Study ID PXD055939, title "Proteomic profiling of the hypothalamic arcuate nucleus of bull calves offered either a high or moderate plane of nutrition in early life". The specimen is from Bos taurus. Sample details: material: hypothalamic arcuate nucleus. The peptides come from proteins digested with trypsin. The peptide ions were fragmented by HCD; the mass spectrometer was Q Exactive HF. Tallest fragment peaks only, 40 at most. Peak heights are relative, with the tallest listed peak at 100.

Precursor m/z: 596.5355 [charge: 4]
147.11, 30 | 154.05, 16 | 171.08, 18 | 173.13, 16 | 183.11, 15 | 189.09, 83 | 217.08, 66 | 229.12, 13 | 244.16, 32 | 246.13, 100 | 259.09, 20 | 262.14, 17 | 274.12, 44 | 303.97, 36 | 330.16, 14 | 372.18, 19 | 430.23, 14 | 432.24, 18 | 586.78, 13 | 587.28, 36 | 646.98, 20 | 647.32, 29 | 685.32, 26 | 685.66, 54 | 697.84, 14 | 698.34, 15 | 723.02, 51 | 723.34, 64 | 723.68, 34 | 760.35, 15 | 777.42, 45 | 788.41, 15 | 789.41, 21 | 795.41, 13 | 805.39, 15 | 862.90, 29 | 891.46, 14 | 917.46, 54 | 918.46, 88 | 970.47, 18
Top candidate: SELDTIDSQHRVHEDIEMTK, fairly confident, 90%
Elemental formula: C98H159N29O38S
Monoisotopic mass: 2382.1122 Da
Precursor error: +0.3 ppm
Intensity explained: 31%
Bonds covered: 7 of 19
Species: Bos taurus
Order not fixed by the main ion series: S1-E2, T5-I6, S8-Q9, H10-T19
Marked peaks: 147.11: y1; 189.09: a2; 217.08: b2; 330.16: b3; 646.98: y16(3+); 647.32: y16(3+)+i; 685.32: y17(3+); 697.84: y11(2+); 698.34: y11(2+)+i; 723.02: y18(3+); 805.39: y13(2+); 862.90: y14(2+)